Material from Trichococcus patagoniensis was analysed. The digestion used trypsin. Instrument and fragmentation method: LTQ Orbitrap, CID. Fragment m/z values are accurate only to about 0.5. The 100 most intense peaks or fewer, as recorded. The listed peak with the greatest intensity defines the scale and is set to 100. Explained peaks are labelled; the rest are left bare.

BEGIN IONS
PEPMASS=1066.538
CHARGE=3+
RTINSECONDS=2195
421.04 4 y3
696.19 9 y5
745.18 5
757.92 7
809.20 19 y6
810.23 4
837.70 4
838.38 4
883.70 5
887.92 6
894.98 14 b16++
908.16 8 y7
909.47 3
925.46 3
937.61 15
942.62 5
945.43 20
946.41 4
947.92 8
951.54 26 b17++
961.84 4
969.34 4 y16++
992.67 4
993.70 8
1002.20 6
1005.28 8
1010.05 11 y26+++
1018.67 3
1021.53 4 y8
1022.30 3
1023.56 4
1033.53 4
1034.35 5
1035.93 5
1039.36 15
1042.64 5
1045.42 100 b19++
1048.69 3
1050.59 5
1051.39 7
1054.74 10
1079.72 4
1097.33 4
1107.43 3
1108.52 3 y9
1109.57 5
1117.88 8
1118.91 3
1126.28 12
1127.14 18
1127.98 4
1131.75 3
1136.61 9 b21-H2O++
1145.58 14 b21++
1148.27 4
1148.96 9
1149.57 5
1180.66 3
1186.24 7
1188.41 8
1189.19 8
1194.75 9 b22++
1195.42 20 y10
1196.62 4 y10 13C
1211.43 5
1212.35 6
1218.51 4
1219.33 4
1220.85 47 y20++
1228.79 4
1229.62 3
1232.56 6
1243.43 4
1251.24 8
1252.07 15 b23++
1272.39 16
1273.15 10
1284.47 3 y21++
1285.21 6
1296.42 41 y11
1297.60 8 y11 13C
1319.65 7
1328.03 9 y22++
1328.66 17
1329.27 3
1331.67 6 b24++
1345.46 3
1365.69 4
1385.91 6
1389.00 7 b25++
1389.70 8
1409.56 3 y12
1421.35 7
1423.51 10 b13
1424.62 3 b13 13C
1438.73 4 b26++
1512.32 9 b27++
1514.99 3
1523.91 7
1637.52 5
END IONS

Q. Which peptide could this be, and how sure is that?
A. AVGESVSKPIEYYHNNITSSLVLC(+57.02)DVM(+15.99)R
Confidence in the match: 90%

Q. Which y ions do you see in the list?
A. y3, y5, y6, y7, y8, y9, y10, y11, y12, y16, y20, y21, y22 and y26.

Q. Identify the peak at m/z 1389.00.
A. At m/z 1389.00: b25++, corresponding to the first 25 residues (AVGESVSKPIEYYHNNITSSLVLCD), charge 2+.

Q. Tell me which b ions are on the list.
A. b13, b16, b17, b19, b21, b22, b23, b24, b25, b26 and b27.

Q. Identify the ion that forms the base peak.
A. m/z 1045.42 corresponds to b19++, i.e. the first 19 residues (AVGESVSKPIEYYHNNITS), charge 2+.